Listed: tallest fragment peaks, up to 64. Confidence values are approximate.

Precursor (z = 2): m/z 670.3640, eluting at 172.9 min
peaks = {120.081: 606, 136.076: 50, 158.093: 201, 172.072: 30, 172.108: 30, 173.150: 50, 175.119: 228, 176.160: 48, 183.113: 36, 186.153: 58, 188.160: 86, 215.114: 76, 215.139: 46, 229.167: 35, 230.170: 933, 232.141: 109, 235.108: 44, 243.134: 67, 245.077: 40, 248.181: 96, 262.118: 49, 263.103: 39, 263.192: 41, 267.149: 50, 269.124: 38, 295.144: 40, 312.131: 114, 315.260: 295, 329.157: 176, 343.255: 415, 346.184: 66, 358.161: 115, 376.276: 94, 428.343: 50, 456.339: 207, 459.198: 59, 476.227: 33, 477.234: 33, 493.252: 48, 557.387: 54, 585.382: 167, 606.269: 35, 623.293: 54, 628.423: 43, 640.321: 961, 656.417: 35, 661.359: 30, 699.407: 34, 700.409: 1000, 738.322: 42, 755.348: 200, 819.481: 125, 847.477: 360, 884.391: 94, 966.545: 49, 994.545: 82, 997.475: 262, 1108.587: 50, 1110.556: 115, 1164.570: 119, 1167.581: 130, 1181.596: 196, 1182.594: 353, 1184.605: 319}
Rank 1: [+229.1629]-LLQ[+0.9840]DFFNGR - 99%
Modified residues: a TMT 6/10/11-plex tag on the N-terminus and deamidation on Q3
Error: -0.0 ppm
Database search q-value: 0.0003
Precursor neutral mass: 1338.713 Da
Peaks accounted for: [(175.119, "y(1)+"), (232.141, "y(2)+"), (346.184, "y(3)+"), (493.252, "y(4)+"), (640.321, "y(5)+"), (755.348, "y(6)+"), (884.391, "y(7)+"), (997.475, "y(8)+"), (343.255, "b(1)+"), (456.339, "b(2)+"), (585.382, "b(3)+"), (700.409, "b(4)+"), (847.477, "b(5)+"), (994.545, "b(6)+"), (1108.587, "b(7)+"), (158.093, "y(1)-NH3+"), (215.114, "y(2)-NH3+"), (329.157, "y(3)-NH3+"), (476.227, "y(4)-NH3+"), (623.293, "y(5)-NH3+"), (738.322, "y(6)-NH3+"), (315.260, "a(1)+"), (428.343, "a(2)+"), (557.387, "a(3)+"), (819.481, "a(5)+"), (966.545, "a(6)+"), (661.359, "prec-H2O++"), (172.072, "internal NG"), (215.139, "internal LQ[+0.9840]-CO"), (235.108, "internal DF-CO"), (243.134, "internal LQ[+0.9840]"), (245.077, "internal Q[+0.9840]D"), (262.118, "internal FN"), (263.103, "internal DF"), (267.149, "internal FF-CO"), (295.144, "internal FF"), (358.161, "internal LQ[+0.9840]D"), (120.081, "imm F"), (230.170, "whole tag")]

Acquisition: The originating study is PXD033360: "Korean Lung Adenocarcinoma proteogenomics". Sample: Homo sapiens. For digestion, trypsin was used. Instrument used: Q Exactive. Fragmentation used: HCD.